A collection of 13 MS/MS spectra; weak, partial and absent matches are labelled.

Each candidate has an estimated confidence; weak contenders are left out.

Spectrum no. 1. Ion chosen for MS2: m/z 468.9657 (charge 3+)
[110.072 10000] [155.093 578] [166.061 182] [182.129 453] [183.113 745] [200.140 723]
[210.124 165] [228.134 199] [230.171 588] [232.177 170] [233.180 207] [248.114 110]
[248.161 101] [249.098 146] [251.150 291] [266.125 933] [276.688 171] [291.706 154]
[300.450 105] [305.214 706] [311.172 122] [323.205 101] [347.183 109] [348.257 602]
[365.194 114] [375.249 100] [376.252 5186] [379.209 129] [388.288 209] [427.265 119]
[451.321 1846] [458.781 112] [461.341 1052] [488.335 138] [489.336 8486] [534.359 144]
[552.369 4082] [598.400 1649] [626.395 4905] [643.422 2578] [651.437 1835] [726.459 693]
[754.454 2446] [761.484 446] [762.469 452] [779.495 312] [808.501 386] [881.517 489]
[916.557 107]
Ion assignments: -
Best candidate: unassigned
Observed mass: 1403.875 Da

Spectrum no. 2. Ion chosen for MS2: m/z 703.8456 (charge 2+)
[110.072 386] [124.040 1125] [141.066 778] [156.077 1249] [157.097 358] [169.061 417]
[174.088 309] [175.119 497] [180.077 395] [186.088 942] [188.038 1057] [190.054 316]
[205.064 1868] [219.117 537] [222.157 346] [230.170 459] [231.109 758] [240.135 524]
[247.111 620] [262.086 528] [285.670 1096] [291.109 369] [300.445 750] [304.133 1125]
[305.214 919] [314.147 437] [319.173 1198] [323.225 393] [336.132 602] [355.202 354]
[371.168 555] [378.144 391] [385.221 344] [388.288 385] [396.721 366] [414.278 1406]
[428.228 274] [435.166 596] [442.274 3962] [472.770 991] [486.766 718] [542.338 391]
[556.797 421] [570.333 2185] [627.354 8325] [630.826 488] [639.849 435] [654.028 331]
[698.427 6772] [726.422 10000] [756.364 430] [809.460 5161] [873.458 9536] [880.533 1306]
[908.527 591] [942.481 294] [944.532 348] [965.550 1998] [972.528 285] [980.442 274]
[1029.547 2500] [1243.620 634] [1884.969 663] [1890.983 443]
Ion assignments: -
Best candidate: no peptide assigned
Observed mass: 1405.677 Da

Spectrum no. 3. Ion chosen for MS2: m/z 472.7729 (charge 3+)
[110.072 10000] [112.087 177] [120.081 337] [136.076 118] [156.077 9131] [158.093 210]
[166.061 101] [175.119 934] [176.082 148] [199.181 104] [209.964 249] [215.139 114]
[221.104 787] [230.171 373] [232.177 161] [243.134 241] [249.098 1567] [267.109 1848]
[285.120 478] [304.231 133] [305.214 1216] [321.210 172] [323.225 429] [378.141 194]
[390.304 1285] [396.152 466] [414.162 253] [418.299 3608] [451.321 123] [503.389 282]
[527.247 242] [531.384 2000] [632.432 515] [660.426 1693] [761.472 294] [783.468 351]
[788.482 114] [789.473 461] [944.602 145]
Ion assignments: -
Best candidate: no reliable match
Observed mass: 1415.297 Da

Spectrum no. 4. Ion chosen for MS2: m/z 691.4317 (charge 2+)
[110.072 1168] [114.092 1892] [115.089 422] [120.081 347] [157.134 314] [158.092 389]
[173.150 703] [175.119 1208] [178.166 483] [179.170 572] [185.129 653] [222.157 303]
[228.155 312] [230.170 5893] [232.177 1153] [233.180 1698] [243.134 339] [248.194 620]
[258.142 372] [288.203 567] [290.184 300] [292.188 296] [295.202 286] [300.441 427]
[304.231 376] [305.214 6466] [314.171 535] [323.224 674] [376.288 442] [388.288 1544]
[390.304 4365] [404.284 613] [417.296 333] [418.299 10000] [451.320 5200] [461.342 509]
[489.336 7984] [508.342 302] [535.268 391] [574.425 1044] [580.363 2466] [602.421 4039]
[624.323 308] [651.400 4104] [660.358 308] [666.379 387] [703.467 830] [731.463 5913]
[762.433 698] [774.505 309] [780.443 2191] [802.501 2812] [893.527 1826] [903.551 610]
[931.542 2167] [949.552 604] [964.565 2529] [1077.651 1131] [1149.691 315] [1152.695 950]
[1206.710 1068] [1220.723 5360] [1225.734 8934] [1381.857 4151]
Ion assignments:
- 451.320: y1+
- 580.363: y2+
- 651.400: y3+
- 780.443: y4+
- 893.527: y5+
- 964.565: y6+
- 418.299: b1+
- 489.336: b2+
- 602.421: b3+
- 731.463: b4+
- 802.501: b5+
- 931.542: b6+
- 762.433: y4-H2O+
- 390.304: a1+
- 461.342: a2+
- 574.425: a3+
- 703.467: a4+
- 774.505: a5+
- 903.551: a6+
- 1381.857: prec+
- 157.134: int. AL-CO
- 185.129: int. AL
- 243.134: int. LE
- 314.171: int. ALE
- 305.214: cleaved tag
Best candidate: [TMTpro]-LALEAEK[TMTpro]
Estimated probability: 95%
Modifications: a TMTpro tag on the N-terminus and a TMTpro tag on K7
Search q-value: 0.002
Source protein: Voltage-dependent calcium channel subunit alpha-2/delta-1 (CACNA2D1, P54289)
Observed mass: 1380.849 Da

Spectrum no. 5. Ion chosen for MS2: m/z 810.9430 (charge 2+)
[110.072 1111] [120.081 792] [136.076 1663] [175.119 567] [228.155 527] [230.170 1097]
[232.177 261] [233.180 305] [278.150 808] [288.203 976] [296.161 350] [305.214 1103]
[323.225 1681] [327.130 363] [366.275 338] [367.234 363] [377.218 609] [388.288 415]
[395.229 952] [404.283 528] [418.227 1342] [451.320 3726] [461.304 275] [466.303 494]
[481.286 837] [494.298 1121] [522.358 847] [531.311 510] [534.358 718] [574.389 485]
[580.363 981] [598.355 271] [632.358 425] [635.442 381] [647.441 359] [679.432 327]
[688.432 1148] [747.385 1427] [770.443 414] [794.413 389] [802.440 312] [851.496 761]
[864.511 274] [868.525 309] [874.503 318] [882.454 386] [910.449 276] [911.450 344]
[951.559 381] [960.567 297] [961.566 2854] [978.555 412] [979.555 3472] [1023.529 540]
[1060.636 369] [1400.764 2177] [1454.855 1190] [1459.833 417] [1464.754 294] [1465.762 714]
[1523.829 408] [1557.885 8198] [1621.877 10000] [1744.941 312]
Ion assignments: -
Best candidate: no reliable match
Observed mass: 1619.871 Da

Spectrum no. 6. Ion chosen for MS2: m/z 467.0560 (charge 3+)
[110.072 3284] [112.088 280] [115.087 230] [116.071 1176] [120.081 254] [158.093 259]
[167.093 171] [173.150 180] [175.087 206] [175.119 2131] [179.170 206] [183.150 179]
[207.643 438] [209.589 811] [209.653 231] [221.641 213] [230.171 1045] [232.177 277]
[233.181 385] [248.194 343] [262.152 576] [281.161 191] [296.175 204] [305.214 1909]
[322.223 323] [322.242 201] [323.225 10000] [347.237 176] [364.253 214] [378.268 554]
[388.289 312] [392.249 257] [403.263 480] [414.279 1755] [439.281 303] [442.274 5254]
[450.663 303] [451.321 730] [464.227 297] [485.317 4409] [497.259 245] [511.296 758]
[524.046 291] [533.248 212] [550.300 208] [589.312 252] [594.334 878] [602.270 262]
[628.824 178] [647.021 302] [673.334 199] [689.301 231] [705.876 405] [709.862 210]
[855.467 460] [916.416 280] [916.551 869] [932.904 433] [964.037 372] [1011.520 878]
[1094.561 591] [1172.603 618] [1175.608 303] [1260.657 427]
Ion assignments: -
Best candidate: no reliable match
Observed mass: 1398.146 Da

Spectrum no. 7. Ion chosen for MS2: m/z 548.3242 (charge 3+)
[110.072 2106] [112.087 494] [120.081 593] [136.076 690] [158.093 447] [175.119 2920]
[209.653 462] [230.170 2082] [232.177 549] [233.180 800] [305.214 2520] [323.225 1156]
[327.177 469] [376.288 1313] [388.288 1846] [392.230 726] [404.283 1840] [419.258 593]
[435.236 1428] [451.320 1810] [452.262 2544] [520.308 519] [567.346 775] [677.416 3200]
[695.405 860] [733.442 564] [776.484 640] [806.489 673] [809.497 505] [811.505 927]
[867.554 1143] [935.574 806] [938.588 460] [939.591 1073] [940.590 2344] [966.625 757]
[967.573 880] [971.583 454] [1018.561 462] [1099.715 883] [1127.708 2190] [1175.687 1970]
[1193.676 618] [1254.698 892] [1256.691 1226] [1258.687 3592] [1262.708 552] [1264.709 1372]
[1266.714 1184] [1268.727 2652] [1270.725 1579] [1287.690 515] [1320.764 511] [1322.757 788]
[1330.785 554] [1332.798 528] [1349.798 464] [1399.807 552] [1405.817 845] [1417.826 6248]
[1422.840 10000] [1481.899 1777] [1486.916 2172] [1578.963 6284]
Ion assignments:
- 175.119: y1+
- 404.283: b1+
- 567.346: b2+
- 695.405: b3+
- 1127.708: b4+
- 158.093: y1-NH3+
- 452.262: y4-CH4SO+
- 1175.687: y7-CH4SO+
- 376.288: a1+
- 1099.715: a4+
- 112.087: immonium R-NH3
- 136.076: immonium Y
- 305.214: cleaved tag
Best candidate: [TMTpro]-VYQK[TMTpro]PPM[Oxidation]R
Estimated probability: 65%
Observed mass: 1641.951 Da

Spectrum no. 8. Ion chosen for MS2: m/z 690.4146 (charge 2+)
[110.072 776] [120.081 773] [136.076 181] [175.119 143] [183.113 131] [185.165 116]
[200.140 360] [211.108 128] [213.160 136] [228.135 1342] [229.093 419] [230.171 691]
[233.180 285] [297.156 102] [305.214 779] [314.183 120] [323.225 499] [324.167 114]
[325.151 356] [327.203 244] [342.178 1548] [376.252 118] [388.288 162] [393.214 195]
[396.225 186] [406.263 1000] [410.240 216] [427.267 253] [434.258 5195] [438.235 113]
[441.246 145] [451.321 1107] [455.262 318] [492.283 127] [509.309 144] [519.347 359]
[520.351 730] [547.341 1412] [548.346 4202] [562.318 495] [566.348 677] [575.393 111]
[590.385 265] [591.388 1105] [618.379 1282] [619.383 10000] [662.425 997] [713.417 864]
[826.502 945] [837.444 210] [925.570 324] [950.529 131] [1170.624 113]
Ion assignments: -
Best candidate: none found
Observed mass: 1378.815 Da

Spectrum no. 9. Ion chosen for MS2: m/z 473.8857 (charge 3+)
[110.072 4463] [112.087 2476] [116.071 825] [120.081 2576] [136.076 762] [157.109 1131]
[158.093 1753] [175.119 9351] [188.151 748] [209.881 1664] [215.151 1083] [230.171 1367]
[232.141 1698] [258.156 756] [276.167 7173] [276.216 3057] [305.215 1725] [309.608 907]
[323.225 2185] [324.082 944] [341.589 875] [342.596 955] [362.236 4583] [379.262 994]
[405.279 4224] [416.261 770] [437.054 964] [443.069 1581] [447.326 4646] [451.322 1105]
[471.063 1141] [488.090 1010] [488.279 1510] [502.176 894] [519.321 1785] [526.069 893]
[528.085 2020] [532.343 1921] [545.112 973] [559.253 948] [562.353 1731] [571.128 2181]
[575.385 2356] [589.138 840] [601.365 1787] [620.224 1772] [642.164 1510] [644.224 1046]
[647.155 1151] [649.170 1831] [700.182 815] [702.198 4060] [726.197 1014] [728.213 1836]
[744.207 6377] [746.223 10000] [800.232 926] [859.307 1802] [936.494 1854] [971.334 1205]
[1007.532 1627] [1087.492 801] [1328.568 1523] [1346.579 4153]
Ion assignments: -
Best candidate: unidentified
Observed mass: 1418.635 Da

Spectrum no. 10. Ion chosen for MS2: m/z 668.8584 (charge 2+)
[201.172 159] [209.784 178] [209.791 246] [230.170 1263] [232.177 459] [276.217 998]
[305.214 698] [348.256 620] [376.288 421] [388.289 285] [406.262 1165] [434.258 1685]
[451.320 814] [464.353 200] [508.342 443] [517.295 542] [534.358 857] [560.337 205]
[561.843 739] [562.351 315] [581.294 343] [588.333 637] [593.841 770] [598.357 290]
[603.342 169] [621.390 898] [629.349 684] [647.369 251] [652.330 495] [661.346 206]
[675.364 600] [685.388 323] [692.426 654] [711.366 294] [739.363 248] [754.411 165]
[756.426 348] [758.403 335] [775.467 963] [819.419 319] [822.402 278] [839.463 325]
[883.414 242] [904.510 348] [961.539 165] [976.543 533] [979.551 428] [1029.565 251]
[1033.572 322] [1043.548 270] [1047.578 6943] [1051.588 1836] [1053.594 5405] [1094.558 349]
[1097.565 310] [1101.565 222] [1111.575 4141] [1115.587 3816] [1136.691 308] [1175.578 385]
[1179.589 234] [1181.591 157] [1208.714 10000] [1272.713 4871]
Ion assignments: -
Best candidate: unidentified
Observed mass: 1335.702 Da

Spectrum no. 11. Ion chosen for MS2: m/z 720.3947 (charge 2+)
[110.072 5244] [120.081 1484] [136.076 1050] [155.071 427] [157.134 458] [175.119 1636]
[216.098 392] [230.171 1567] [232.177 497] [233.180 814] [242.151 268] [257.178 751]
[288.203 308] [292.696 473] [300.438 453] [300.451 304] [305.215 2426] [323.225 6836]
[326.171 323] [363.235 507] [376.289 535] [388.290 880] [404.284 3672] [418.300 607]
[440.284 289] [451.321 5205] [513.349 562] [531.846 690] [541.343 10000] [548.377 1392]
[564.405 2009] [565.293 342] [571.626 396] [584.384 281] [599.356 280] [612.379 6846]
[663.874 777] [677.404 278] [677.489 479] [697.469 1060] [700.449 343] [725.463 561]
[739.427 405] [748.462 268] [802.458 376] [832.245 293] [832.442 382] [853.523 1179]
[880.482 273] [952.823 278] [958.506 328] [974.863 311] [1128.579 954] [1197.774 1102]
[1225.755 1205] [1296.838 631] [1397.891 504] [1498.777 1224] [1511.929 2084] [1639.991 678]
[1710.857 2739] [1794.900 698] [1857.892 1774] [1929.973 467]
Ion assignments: -
Best candidate: unknown
Observed mass: 1438.775 Da

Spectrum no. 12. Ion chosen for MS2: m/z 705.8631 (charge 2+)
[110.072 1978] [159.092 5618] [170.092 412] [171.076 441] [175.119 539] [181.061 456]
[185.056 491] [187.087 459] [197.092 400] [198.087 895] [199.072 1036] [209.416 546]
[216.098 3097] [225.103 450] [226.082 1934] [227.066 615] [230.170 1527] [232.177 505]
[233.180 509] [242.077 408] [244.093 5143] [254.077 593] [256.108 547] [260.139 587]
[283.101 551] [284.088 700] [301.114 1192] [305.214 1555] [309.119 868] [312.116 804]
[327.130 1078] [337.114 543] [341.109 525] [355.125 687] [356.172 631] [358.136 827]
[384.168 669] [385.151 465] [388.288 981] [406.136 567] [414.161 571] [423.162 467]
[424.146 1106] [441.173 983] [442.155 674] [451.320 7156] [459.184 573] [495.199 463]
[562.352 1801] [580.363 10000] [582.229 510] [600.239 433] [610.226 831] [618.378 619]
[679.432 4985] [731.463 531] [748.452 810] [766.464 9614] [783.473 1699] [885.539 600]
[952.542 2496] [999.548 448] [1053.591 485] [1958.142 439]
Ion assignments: -
Best candidate: unidentified
Observed mass: 1409.712 Da

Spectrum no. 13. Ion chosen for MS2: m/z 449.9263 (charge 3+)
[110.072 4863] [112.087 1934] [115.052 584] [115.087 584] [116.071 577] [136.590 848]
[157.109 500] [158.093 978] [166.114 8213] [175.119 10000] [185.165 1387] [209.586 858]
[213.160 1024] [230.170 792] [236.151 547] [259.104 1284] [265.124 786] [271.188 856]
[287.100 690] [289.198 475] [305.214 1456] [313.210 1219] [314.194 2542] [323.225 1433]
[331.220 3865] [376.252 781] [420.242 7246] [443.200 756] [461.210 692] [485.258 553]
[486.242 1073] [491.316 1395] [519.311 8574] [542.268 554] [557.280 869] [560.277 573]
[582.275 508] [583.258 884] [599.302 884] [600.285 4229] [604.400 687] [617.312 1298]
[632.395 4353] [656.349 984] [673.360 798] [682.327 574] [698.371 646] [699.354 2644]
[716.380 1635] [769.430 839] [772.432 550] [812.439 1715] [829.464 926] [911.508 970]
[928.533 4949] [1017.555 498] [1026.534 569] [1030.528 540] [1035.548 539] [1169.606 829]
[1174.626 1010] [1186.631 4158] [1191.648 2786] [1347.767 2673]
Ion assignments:
- 175.119: y1+
- 331.220: y2+
- 166.114: y2++
- 617.312: y5+
- 716.380: y6+
- 829.464: y7+
- 928.533: y8+
- 420.242: b1+
- 519.311: b2+
- 632.395: b3+
- 1017.555: b7+
- 157.109: y1-H2O+
- 158.093: y1-NH3+
- 313.210: y2-H2O+
- 314.194: y2-NH3+
- 485.258: y4-H2O+
- 486.242: y4-NH3+
- 599.302: y5-H2O+
- 600.285: y5-NH3+
- 698.371: y6-H2O+
- 699.354: y6-NH3+
- 812.439: y7-NH3+
- 911.508: y8-NH3+
- 491.316: a2+
- 604.400: a3+
- 1347.767: prec+
- 185.165: int. VL-CO
- 213.160: int. VL
- 287.100: int. NGD
- 443.200: int. NGDR
- 112.087: immonium R-NH3
- 305.214: cleaved tag
Best candidate: [TMTpro]-DVLVNGDRR
Estimated probability: 90%
Modifications: a TMTpro tag on the N-terminus
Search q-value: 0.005
Source protein: Myotonin-protein kinase (DMPK, Q09013)
Observed mass: 1346.757 Da

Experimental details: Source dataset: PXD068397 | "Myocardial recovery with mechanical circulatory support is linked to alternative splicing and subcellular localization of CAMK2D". The biological material was derived from Homo sapiens. Protease used: trypsin. The peptides were measured on Q Exactive HF-X. Charge deconvolution was applied to those fragments whose charge was readable.